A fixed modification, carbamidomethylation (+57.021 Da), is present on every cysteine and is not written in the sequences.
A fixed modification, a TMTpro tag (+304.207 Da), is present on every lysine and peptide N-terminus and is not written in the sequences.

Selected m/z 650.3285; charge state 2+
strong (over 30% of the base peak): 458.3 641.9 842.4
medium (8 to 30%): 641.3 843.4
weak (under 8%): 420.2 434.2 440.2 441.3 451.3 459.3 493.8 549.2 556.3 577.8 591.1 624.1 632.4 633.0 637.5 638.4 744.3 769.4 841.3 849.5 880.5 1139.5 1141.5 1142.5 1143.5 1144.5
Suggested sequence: DSYGDPSVR [85%]
Formula: C49[13C]7H87N13[15N]2O20
Error: -0.2 ppm
Cleavages seen: 2 of 8
Order not fixed by the main ion series: S2-D5, P6-R9
Peak assignments: b1 = 420.2, y4-NH3 = 441.3, y4 = 458.3, y4 iso1 = 459.3, y5-NH3 = 556.3, parent-H2O²⁺ = 641.3, b5 = 842.4, b5 iso1 = 843.4, y8 = 880.5

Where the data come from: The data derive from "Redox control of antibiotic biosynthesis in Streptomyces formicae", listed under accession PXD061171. The biological material was derived from Streptomyces formicae. Proteolysis was carried out with trypsin. Instrument and fragmentation method: Orbitrap Eclipse, CID. Expect fragment mass errors of up to 0.5 m/z.